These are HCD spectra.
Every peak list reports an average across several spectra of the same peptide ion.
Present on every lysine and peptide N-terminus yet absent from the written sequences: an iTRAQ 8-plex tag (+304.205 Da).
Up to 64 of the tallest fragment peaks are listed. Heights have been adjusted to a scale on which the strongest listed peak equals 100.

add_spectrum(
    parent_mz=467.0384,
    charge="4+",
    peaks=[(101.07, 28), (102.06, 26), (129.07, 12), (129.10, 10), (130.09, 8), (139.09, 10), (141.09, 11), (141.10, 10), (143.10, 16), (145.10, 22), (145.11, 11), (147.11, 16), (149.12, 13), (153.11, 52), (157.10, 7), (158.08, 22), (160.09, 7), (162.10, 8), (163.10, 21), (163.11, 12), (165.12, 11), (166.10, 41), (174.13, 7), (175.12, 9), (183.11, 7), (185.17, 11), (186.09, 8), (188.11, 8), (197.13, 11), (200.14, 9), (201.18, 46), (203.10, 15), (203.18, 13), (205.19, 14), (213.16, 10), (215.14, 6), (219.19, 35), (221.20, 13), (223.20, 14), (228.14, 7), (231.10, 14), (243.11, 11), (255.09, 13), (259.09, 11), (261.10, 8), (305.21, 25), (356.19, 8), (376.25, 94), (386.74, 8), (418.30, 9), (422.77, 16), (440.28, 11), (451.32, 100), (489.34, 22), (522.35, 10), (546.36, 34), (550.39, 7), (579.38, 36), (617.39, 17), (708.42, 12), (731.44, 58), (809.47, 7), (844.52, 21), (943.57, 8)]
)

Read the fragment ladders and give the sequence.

The precursor at m/z 467.0384, charge 4+, has a neutral mass of 1864.124 Da.

For the y series, read from the C-terminus and start from water plus a proton (19.018):
y1 451.32: +432.30 = K(+304.21)
y2 522.35: +71.03 = A
y3 579.38: +57.03 = G
y4 708.42: +129.04 = E
y5 809.47: +101.05 = T
From the final y ion to the whole peptide (MH+): 1055.66 = residues not identified by this step

Reading from the N-terminal end, the b series starts at a proton (1.007):
b1 376.25: +375.24 = A with the terminal +304.21
b2 489.34: +113.09 = L/I
b3 546.36: +57.02 = G
b4 617.39: +71.03 = A
b5 731.44: +114.05 = N
b6 844.52: +113.08 = L/I
b7 943.57: +99.05 = V

Between the cleavages of b 943.57 and y 809.47, by the precursor mass: 113.10 = L/I

The peptide that matches is ALGANLVLTEGAK, with a calculated mass of 1864.124 Da. The steps do not tell L from I, so the letters chosen there are not shown by the ladders.

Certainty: very strong
Peak labels: 102.06 = imm(E), 243.11 = internal GAN, 305.21 = cleaved tag, 356.19 = internal LGAN, 376.25 = b1+, 440.28 = internal NLVL, 451.32 = y1+, 489.34 = b2+, 522.35 = y2+, 546.36 = b3+, 579.38 = y3+, 617.39 = b4+, 708.42 = y4+, 731.44 = b5+, 809.47 = y5+, 844.52 = b6+, 943.57 = b7+